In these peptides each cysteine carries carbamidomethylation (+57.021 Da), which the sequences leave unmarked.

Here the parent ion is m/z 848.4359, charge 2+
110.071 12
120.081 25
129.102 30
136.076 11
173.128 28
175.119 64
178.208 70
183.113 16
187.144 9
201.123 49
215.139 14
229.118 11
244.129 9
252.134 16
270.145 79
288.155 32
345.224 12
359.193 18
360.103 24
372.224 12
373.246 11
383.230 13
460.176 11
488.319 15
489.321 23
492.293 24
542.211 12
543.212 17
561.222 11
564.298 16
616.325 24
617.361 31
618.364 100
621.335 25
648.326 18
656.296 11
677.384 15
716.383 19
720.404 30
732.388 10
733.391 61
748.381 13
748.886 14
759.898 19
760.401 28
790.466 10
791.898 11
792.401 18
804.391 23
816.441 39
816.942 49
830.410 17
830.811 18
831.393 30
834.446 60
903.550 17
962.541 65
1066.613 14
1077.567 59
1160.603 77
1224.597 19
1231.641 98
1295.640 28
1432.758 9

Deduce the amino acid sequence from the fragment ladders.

Precursor record: m/z 848.4359 | charge 2+ | neutral mass 1694.857 Da.

For the y series, read from the C-terminus and start from water plus a proton (19.018):
y1 175.119: +156.101 = R
y3 345.224: +170.105 = a gap, perhaps A + V, or G + L/I
y4 492.293: +147.069 = F
y5 621.335: +129.042 = E
y6 720.404: +99.069 = V
y7 834.446: +114.042 = N
y8 962.541: +128.095 = K
y9 1077.567: +115.026 = D
y10 1224.597: +147.030 = M(+15.99)
y11 1295.640: +71.043 = A
Delta (MH+ - last y): 400.22 = a gap (residues unknown)

b ladder, read from the N-terminal end, beginning with a proton (1.007):
b2 201.123: +200.116 = a gap, perhaps L/I + S, or T + V
b3 288.155: +87.032 = S

b 288.155 plus y 1295.640 differs from the neutral mass plus two protons by 113.08 = L/I

Together the steps give <gap 200.116>SLAM(+15.99)DKNVEF<gap 170.105>R, with each open stretch written as its mass. Mass does not tell L from I, so L stands for either.

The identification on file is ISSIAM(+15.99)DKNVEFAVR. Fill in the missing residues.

IS weighs 200.116, for the gap of 200.116.
AV weighs 170.106, for the gap of 170.105.
Calculated mass 1694.866 Da; observed 1694.857 Da.

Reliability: 90%
Ion assignments:
* 175.119 = y1
* 345.224 = y3
* 492.293 = y4
* 621.335 = y5
* 720.404 = y6
* 834.446 = y7
* 962.541 = y8
* 1077.567 = y9
* 1224.597 = y10
* 1295.640 = y11
* 648.326 = y11(2+)
* 748.381 = y13(2+)
* 791.898 = y14(2+)
* 201.123 = b2
* 288.155 = b3
* 816.441 = y7-H2O
* 1160.603 = y10-CH4SO
* 1231.641 = y11-CH4SO
* 616.325 = y11-CH4SO(2+)
* 716.383 = y13-CH4SO(2+)
* 759.898 = y14-CH4SO(2+)
* 183.113 = b2-H2O
* 270.145 = b3-H2O
* 383.230 = b4-H2O
* 173.128 = a2
* 229.118 = int VE
* 244.129 = int DK
* 359.193 = int SSIA
* 120.081 = imm. F
* 748.886 = y13(2+) M+1
* 760.401 = y14-CH4SO(2+) M+1
* 792.401 = y14(2+) M+1